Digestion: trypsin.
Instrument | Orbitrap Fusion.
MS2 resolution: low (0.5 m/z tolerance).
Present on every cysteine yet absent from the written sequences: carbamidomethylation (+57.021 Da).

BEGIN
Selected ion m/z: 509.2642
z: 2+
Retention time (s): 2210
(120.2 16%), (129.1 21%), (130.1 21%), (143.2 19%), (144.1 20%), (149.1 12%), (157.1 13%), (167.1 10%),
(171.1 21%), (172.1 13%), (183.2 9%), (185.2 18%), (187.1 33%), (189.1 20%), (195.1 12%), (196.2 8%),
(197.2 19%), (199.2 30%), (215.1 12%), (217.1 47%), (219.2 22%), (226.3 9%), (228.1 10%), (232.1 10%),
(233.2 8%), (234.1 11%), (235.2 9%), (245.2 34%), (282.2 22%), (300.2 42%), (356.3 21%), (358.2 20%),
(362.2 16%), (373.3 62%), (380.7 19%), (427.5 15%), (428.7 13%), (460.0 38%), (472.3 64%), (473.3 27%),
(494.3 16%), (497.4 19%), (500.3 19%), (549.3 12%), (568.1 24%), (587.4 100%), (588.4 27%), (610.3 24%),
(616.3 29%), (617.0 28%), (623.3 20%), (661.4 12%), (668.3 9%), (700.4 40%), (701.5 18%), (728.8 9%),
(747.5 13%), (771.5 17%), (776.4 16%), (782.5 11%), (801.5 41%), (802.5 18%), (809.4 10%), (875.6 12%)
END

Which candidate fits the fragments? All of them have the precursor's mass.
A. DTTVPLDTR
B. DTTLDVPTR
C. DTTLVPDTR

B; DTTLDVPTR. Matching the b and y ions to the spectrum gives 3 for A, 6 for B and 4 for C.

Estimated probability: 99%
Interpreted peaks:
587.4 y5
472.3 y4
373.3 y3
217.1 b2
300.2 b3-H2O
801.5 y7
700.4 y6
199.2 b2-H2O
588.4 y5 13C
473.3 y4 13C
189.1 a2
500.3 p-H2O++
802.5 y7 13C
701.5 y6 13C
157.1 y1-H2O